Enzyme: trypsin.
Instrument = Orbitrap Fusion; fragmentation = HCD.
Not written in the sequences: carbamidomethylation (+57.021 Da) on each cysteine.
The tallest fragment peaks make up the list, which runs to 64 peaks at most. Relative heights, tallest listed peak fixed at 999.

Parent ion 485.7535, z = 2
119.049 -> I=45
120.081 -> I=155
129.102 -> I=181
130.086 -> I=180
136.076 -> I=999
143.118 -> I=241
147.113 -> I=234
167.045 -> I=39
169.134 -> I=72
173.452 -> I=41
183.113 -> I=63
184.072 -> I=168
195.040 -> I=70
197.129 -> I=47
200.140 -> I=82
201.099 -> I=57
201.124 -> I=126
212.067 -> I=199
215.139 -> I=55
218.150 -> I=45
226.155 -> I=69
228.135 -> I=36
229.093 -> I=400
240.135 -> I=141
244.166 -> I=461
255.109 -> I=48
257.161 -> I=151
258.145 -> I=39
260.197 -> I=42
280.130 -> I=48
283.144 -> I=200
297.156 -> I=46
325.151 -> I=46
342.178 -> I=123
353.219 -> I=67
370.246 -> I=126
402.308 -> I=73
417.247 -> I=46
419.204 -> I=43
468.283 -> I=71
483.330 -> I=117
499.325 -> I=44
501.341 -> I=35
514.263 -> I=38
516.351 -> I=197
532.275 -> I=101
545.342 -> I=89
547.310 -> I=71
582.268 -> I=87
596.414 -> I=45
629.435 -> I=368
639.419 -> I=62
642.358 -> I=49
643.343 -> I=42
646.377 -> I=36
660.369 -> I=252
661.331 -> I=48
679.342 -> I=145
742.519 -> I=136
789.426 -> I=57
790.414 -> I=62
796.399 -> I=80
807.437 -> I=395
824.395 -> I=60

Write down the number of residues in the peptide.
Number of residues: 7.

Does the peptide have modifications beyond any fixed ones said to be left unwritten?
Negative.

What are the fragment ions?
y1 147.113; y4 545.342; y5 660.369; y6 807.437; b4 582.268; b6 824.395; y1-18 129.102; y1-17 130.086; y2-18 258.145; y5-18 642.358; y5-17 643.343; y6-18 789.426; y6-17 790.414; a2 283.144; a6 796.399; FDR internal 419.204; DRLE internal 514.263; imm. F 120.081; imm. Y 136.076

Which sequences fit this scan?
YFDRLEK [0.99]

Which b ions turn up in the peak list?
b4 and b6.

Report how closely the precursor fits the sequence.
By calculation the m/z is 485.7533, which means an error of +0.5 ppm.

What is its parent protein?
Lysine--tRNA ligase (lysS, Q8RG52), residues 4 to 10.